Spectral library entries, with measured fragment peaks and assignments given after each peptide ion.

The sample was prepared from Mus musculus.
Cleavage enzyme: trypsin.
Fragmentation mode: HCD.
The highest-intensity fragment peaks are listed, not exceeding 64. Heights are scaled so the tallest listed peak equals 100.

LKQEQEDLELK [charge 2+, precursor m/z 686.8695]
101.072;3(imm(Q))  116.711;2  118.901;2  129.102;100(y1-H2O)  130.086;10(y1-NH3)
135.503;2  135.667;3  135.672;4  138.671;2  143.881;2
147.113;16(y1)  149.023;3  149.092;2  162.855;2  172.171;2
180.319;2  225.159;3(b2-NH3)  239.095;3  240.096;4  240.767;2
241.082;3  241.093;2  242.186;19(b2)  258.109;4  260.197;19(y2)
275.711;2  299.061;2  337.252;2  356.110;2  357.067;3
358.161;2(int EDL)  359.028;14  361.025;14  369.139;4  370.242;2(b3)
371.228;4(y3-H2O)  389.240;4(y3)  420.493;2  422.673;2  453.788;2
494.326;2  502.322;8(y4)  557.273;4(b9++)  613.211;4  630.326;4(y10++)
678.356;2(prec-NH3++)  746.398;3(y6)  857.415;3(y7-NH3)  874.446;5(y7)  936.659;3
1003.489;10(y8)  1113.537;11(b9)  1114.520;9(y9-NH3)  1131.550;5(y9)  1177.101;3
Conf.: 99%

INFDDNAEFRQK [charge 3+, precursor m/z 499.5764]
101.071;7(imm(Q))  102.055;17(imm(E))  103.055;5  104.053;6  110.072;29
120.081;100(imm(F))  129.102;50(y1-H2O)  130.065;9  130.086;23(y1-NH3)  136.076;28
141.102;7  143.118;4  147.113;27(y1)  167.082;4  173.129;9
175.087;6  183.113;21  185.056;6  195.076;5  197.128;4
199.108;4  199.181;4  200.139;5(a2)  201.124;4  211.108;8(b2-NH3)
217.097;15  227.103;5  228.134;14(b2)  230.077;5(int DN)  231.113;6
234.124;33(int NF-CO)  235.108;10(int FD-CO)  240.134;5  245.092;12  249.123;6
257.161;5(y2-H2O)  258.145;5(y2-NH3)  262.119;7(int NF)  262.140;7  263.103;8(int FD)
287.150;4  304.177;4(int FR)  360.118;5  378.130;4(int FDD)  431.272;8(y3)
446.735;4(y7++)  447.236;4(y7++ isotope)  450.247;5  488.236;4  504.248;8(y8++)
561.313;7(y4-NH3)  561.764;4(y9++)  578.341;25(y4)  579.289;4  635.798;4
650.326;4  690.359;4(y5-NH3)  707.383;17(y5)  778.422;14(y6)  892.460;12(y7)
990.460;5(y8-NH3)  1007.489;10(y8)  1105.490;5(y9-NH3)  1122.518;13(y9)
Conf.: 99%